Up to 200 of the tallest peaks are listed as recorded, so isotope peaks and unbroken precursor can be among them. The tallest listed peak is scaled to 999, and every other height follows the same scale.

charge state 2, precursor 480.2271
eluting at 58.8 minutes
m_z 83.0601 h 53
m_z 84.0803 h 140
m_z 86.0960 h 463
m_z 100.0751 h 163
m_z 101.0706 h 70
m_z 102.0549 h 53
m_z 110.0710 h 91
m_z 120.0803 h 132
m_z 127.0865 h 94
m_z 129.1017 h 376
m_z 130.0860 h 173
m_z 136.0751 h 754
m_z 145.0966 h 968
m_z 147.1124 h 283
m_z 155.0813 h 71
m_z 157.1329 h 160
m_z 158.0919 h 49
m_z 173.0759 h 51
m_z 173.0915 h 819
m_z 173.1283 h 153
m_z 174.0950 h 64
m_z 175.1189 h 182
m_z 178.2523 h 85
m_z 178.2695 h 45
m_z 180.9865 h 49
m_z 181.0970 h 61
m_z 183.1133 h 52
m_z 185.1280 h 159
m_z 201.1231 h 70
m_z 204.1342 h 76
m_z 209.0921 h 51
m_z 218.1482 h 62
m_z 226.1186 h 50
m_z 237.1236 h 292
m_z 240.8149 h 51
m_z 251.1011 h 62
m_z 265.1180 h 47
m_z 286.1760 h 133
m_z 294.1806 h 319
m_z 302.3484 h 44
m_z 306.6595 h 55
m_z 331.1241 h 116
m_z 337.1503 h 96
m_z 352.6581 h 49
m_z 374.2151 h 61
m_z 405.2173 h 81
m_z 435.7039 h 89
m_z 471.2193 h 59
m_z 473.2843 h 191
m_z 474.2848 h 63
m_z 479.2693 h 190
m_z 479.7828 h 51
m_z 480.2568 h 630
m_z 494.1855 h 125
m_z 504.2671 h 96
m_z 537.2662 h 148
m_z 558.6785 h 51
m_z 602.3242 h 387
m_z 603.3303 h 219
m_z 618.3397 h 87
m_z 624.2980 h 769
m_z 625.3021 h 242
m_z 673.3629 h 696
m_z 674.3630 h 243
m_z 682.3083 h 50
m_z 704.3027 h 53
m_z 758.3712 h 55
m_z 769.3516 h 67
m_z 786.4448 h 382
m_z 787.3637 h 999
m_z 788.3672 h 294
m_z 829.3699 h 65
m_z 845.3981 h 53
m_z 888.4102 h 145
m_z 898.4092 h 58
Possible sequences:
* ATYSNEFK, probability 0.99
Mods: none; Calculated monoisotopic mass: 958.4396 Da; Error: +0.0 ppm; Cleavages seen: 6 of 7; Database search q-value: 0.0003; Neutral mass: 958.440 Da
Fragment annotation: 147.1124 is y1; 294.1806 is y2; 537.2662 is y4; 624.2980 is y5; 787.3637 is y6; 888.4102 is y7; 173.0915 is b2; 129.1017 is y1-H2O; 130.0860 is y1-NH3; 405.2173 is y3-H2O; 769.3516 is y6-H2O; 435.7039 is y7-H2O 2+; 155.0813 is b2-H2O; 145.0966 is a2; 471.2193 is precursor-H2O 2+; 237.1236 is int TY-CO; 251.1011 is int YS; 265.1180 is int TY; 331.1241 is int SNE; 494.1855 is int YSNE; 84.0803 is imm K-NH3; 102.0549 is imm E; 120.0803 is imm F; 136.0751 is imm Y; 174.0950 is b2 iso1; 625.3021 is y5 iso1; 788.3672 is y6 iso1

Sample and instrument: Recorded for this sample: organism: Saccharomyces cerevisiae. Proteolytic enzyme: trypsin. For these spectra the fragmentation method was HCD.